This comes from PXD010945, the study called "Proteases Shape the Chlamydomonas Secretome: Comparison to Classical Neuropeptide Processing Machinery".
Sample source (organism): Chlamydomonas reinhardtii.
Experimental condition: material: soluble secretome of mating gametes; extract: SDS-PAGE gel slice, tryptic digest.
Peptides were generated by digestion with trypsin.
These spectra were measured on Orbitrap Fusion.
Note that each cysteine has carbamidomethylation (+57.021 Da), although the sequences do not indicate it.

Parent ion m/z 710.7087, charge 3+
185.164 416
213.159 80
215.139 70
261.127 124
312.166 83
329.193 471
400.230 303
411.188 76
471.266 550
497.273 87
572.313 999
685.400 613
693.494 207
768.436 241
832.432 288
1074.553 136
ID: IVNTSPTETLEIM(+15.99)ITAAPGR
Certainty: 0.90
Alternative assignments: none
Monoisotopic mass: 2129.1038 Da
Matched intensity: 94%
Bond coverage: 8 of 19
Protein: Cupin 2 conserved barrel domain-containing protein (CHLRE_12g537000v5, A8IVH0)
Residues: 127-146
Species: Chlamydomonas reinhardtii
Neutral mass: 2129.104 Da
Residues the ladder does not order: I1-V2, N3-L10, E11-I12, P18-R20
Peak annotations:
185.164 416 a2
213.159 80 b2
215.139 70 int. TL
261.127 124 int. IM(+15.99)
312.166 83 y3-NH3
329.193 471 y3
400.230 303 y4
411.188 76 n/a
471.266 550 y5
497.273 87 b5-H2O
572.313 999 y6
685.400 613 y7
693.494 207 n/a
768.436 241 y8-CH4SO
832.432 288 y8
1074.553 136 y10